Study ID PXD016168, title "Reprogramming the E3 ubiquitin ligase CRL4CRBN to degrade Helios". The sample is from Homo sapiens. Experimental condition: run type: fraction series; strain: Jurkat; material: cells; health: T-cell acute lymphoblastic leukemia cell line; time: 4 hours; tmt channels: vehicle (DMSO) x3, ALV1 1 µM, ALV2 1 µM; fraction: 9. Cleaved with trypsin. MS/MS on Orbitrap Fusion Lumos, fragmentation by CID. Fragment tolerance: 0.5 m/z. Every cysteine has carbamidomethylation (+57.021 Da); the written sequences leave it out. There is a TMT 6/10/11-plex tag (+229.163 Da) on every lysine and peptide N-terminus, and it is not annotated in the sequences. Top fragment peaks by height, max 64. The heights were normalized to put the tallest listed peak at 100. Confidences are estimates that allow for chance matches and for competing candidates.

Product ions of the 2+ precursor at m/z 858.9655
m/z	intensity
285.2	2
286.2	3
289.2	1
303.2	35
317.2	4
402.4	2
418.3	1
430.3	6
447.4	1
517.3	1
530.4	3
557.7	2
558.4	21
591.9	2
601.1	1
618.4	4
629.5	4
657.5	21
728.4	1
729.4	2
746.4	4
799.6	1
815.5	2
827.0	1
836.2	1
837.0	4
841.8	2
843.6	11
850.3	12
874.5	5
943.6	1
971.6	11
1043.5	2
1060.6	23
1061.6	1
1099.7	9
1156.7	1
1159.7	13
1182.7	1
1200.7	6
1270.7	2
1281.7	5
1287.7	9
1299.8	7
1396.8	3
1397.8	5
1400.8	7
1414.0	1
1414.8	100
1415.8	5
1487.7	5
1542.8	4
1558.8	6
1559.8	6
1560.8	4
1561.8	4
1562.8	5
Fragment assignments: 285.2 y2-18, 286.2 y2-17, 289.2 a1, 303.2 y2, 317.2 b1, 402.4 a2, 418.3 y3, 430.3 b2, 517.3 y4, 530.4 a3, 558.4 b3, 618.4 y5, 629.5 a4, 657.5 b4, 728.4 y6-18, 729.4 y6-17, 746.4 y6, 815.5 a5, 843.6 b5, 850.3 prec-18^2+, 874.5 y7, 971.6 b6, 1060.6 y8, 1061.6 y8 13C, 1099.7 b7, 1159.7 y9, 1182.7 b8-18, 1200.7 b8, 1270.7 y10-17, 1281.7 b9-18, 1287.7 y10, 1299.8 b9, 1396.8 b10-18, 1397.8 b10-17, 1400.8 y11, 1414.8 b10, 1415.8 b10 13C, 1542.8 b11
Leading candidate: SLQVWQQTVDQR [99%]
Error: +0.4 ppm | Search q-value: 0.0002 | Protein's organism: Homo sapiens | Measured neutral mass: 1715.916 Da | Residues the ladder does not order: none